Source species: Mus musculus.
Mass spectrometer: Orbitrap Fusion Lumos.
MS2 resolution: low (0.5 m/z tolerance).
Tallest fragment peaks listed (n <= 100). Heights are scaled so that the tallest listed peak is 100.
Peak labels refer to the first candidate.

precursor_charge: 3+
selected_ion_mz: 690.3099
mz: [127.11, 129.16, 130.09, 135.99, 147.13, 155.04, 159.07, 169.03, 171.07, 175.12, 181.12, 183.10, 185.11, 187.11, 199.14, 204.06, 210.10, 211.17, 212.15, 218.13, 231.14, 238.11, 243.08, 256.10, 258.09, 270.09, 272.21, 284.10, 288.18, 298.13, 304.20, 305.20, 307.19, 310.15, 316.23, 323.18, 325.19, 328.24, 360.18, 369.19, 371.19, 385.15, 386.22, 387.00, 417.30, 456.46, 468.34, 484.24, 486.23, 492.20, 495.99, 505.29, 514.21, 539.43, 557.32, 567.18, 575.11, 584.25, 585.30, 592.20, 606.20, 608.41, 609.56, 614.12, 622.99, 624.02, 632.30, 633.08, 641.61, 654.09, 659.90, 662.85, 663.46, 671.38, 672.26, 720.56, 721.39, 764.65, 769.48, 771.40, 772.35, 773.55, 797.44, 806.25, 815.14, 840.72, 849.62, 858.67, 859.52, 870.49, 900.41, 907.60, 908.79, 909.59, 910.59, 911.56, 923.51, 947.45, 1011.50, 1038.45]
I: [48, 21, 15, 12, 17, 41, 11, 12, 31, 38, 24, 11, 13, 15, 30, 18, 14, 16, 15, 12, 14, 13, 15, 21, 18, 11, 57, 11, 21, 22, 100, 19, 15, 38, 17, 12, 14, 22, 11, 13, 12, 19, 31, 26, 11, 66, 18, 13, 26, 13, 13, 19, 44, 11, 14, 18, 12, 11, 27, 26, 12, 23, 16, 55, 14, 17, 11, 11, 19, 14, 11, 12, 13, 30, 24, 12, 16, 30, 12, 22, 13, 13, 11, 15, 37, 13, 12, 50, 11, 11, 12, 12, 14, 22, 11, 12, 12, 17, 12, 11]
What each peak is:
175.12  y1
304.20  y2
575.11  y4
771.40  y6
386.22  y6++
662.85  y11++
720.56  y12++
907.60  y16++
155.04  b2
256.10  b3
911.56  y8-H3PO4
456.46  y8-H3PO4++
614.12  y11-H3PO4++
764.65  y14-H3PO4++
815.14  y15-H3PO4++
858.67  y16-H3PO4++
238.11  b3-H2O
325.19  b4-H2O
127.11  a2
772.35  y6 M+1
Match: GPTSTSVDSIDGT[+79.9663]PVRDER
Assignment confidence: 99%
Competing matches: nothing close
Modifications: phosphorylation on T13 | Elemental formula: C80H134N25O37P | Calculated monoisotopic mass: 2067.9110 Da | Precursor mass error: -1.5 ppm | Intensity explained: 32% | Protein: Regulation of nuclear pre-mRNA domain-containing protein 2 (Rprd2, Q6NXI6) | Residues: 730-748 | Neutral mass: 2067.908 Da | Order not shown by the fragments: G1-P2, S4-V7, S9-T13, P14-V15, R16-D17